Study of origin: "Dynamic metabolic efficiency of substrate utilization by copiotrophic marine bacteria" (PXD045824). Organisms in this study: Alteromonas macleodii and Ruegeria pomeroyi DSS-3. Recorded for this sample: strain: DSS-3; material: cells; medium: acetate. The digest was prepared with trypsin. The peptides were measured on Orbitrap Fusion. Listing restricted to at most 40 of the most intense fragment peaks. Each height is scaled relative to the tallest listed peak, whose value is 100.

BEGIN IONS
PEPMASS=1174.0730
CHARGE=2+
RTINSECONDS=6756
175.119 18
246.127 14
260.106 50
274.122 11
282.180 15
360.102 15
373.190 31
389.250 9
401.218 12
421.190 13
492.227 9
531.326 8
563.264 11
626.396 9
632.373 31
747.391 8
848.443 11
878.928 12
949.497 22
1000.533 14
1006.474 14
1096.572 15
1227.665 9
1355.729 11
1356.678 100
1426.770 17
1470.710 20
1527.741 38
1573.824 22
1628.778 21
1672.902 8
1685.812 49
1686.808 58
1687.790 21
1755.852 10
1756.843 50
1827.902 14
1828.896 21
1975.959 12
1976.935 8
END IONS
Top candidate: VC(+57.02)IFAAGTGNPYFTTDTAATLR
Probability: 99%
Other candidates: none in contention
Modifications: carbamidomethylation on C2; Molecular formula: C104H159N27O33S; Calculated monoisotopic mass: 2346.1314 Da; Error: +0.0 ppm; Share of listed intensity explained: 75%; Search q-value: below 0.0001; Taxon: Ruegeria pomeroyi; Observed mass: 2346.131 Da
Ion assignments: 175.119 (y1+) | 389.250 (y3+) | 531.326 (y5+) | 632.373 (y6+) | 747.391 (y7+) | 848.443 (y8+) | 949.497 (y9+) | 1096.572 (y10+) | 1356.678 (y12+) | 1470.710 (y13+) | 1527.741 (y14+) | 1628.778 (y15+) | 1685.812 (y16+) | 1756.843 (y17+) | 878.928 (y17++) | 1827.902 (y18+) | 260.106 (b2+) | 373.190 (b3+) | 246.127 (internal C(+57.02)I-CO) | 274.122 (internal C(+57.02)I) | 421.190 (internal C(+57.02)IF) | 492.227 (internal C(+57.02)IFA) | 1686.808 (y16+ isotope) | 1828.896 (y18+ isotope)